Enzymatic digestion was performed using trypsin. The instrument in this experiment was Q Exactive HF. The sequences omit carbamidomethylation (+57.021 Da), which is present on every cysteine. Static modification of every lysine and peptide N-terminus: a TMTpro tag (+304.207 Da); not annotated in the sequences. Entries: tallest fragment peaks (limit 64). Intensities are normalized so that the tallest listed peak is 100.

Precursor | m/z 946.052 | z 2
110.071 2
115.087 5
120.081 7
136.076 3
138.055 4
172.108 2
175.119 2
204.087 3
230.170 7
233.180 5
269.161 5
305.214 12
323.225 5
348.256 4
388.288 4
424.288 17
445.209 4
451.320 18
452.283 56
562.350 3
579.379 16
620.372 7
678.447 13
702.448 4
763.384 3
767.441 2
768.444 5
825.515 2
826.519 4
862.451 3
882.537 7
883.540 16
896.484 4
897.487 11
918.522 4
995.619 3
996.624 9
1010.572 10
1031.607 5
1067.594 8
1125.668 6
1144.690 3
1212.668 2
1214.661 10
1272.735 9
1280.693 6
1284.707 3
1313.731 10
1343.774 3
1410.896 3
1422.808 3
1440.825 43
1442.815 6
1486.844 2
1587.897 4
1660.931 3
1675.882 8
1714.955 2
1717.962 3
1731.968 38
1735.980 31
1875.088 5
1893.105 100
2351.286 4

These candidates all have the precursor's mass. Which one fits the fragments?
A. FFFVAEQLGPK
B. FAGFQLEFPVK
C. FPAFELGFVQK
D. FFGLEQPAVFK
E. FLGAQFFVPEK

C; FPAFELGFVQK.

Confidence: 0.99
Identified fragments:
120.081 imm(F)
305.214 cleaved tag
424.288 a1
445.209 PAFE internal
451.320 y1
452.283 b1
562.350 y2-17
579.379 y2
620.372 b3
678.447 y3
767.441 b4
825.515 y4
882.537 y5
896.484 b5
995.619 y6
1422.808 y10-17